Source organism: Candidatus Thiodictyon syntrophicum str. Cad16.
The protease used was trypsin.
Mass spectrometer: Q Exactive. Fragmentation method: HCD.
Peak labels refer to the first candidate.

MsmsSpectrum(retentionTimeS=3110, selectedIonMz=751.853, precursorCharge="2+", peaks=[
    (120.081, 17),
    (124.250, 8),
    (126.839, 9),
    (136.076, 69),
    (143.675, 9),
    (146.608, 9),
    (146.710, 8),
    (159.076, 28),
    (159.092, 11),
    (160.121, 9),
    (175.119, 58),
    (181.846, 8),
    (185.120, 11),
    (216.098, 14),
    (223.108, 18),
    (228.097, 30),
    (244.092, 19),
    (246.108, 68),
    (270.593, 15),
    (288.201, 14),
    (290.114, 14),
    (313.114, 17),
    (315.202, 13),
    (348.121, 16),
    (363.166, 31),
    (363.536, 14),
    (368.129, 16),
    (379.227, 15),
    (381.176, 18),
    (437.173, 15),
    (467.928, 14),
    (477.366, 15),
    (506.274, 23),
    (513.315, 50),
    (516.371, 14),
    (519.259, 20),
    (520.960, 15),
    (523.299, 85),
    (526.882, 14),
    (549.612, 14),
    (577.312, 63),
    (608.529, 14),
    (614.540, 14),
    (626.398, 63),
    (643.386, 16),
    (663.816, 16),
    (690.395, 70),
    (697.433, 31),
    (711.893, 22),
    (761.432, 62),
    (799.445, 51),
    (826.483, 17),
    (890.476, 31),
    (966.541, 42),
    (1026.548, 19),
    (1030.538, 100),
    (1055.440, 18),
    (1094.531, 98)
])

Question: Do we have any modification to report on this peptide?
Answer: Yes. To report: oxidation on M6 and oxidation on M11.

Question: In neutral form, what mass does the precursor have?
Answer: Multiplying (m/z − 1.00728) by 2 gives a neutral mass of 1501.691 Da.

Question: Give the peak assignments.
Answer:
- imm Y, 136.076
- b2, 159.076
- y1, 175.119
- b3-H2O, 228.097
- b3, 246.108
- y2, 288.201
- AM(+15.99)A internal, 290.114
- M(+15.99)EA internal, 348.121
- YGM(+15.99) internal, 368.129
- y4, 506.274
- y5-CH4SO, 513.315
- y9^2, 519.259
- y5, 577.312
- y6-CH4SO, 626.398
- y12-H2O^2, 663.816
- y6, 690.395
- y7-CH4SO, 697.433
- y7, 761.432
- y8, 890.476
- y10-CH4SO, 1030.538
- y10, 1094.531

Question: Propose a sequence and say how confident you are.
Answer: TGSYGM(+15.99)EALAM(+15.99)AIR
Match confidence: very high, 99%

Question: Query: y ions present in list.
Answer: y1, y2, y4, y5, y6, y7, y8, y9 and y10.

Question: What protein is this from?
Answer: FMN-binding glutamate synthase family protein (THSYN_04270, A0A2K8U3U2), residues 313 to 326.